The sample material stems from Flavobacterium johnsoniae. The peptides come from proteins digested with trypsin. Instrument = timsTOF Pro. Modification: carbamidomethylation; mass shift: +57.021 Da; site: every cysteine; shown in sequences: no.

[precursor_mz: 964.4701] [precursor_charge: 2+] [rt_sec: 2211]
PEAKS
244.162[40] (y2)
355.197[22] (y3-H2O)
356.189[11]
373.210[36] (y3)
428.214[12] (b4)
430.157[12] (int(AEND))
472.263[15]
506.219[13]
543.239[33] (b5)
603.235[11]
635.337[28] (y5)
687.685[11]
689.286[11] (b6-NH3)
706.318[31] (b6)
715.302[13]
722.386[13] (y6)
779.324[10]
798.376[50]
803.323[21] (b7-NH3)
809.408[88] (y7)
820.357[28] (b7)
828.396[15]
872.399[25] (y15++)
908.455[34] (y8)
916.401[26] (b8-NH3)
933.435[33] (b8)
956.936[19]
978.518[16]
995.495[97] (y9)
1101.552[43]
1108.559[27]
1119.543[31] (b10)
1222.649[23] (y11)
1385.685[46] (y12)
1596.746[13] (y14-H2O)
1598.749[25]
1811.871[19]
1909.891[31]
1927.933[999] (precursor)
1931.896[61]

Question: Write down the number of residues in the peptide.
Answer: It contains 17 residues.

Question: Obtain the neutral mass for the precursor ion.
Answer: The value is 1926.926 Da, the product of (m/z − 1.00728) and 2.

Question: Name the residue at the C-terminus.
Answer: Lysine, K.

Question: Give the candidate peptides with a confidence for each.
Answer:
  IAENDYNLSVSSYVEPK | confident